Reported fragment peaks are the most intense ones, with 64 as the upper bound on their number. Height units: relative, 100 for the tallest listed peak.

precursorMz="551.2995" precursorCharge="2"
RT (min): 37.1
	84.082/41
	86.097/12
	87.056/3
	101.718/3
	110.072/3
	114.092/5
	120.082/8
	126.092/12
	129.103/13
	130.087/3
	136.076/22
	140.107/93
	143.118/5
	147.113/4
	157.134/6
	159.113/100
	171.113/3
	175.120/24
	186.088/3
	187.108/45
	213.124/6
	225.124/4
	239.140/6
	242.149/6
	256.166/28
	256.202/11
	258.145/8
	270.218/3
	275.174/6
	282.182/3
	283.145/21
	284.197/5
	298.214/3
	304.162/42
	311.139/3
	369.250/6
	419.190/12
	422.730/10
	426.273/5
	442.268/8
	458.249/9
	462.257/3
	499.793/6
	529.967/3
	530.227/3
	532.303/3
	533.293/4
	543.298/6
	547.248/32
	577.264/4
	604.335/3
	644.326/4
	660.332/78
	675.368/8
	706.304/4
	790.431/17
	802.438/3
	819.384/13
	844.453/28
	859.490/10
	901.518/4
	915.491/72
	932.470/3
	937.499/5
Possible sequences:
1) SVAK(prop)LQDER [fairly high, 90%]
Formula: C46H80N14O17; Calculated mass: 1100.5826 Da; Precursor error: +1.7 ppm; Share of listed intensity explained: 59%; Observed mass: 1100.584 Da; Order not shown by the fragments: S1-V2
Fragment ions: 159.113: a2, 660.332: y5, 915.491: y7, 187.108: b2, 304.162: y2, 547.248: y4, 256.166: internal AK(prop), 844.453: y6, 175.120: y1, 86.097: Imm-L/I, 419.190: y3, 422.730: y6++, 458.249: y7++, 442.268: b4, 258.145: b3, 213.124: b4-NH3++, 369.250: internal AK(prop)L, 242.149: internal LQ, 426.273: internal K(prop)LQ, 143.118: internal VA-CO, 270.218: internal K(prop)L-CO, 298.214: internal K(prop)L, 171.113: internal VA

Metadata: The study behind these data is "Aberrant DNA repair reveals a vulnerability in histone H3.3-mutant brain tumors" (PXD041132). The sample originates from Homo sapiens. Experimental condition: strain: U2OS; material: cells (histone gel bands from total extract). Digestion enzyme: trypsin. Spectra were recorded on Q Exactive HF using HCD fragmentation.